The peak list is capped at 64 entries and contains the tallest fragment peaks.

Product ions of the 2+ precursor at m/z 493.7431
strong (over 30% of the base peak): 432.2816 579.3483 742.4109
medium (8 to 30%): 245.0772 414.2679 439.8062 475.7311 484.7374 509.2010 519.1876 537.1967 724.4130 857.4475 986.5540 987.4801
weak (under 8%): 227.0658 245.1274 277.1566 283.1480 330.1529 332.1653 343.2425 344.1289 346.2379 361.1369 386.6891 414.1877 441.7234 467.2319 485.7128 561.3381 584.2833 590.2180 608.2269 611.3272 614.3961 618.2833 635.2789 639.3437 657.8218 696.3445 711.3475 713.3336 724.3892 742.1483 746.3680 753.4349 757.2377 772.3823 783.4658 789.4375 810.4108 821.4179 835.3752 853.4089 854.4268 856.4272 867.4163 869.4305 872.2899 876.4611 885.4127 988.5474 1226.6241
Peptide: EDYFAK(hib)K (50%); else EDYFAKK(hib) (40%)
The fragments leave the site open.
Taxon: Mus musculus
Explained peaks for the first candidate: 432.2816: y3; 579.3483: y4; 742.4109: y5; 857.4475: y6; 245.0772: b2; 414.2679: y3-H2O; 561.3381: y4-H2O; 227.0658: b2-H2O; 537.1967: b4-H2O; 608.2269: b5-H2O; 484.7374: prec-H2O²⁺

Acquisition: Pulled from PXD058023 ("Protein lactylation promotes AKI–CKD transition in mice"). The biological source of the sample is Mus musculus. Sample conditions: material: kidney. Proteins were proteolysed with trypsin. The data come from timsTOF Pro. Fragments with a clear isotope pattern were recalculated as singly charged ions.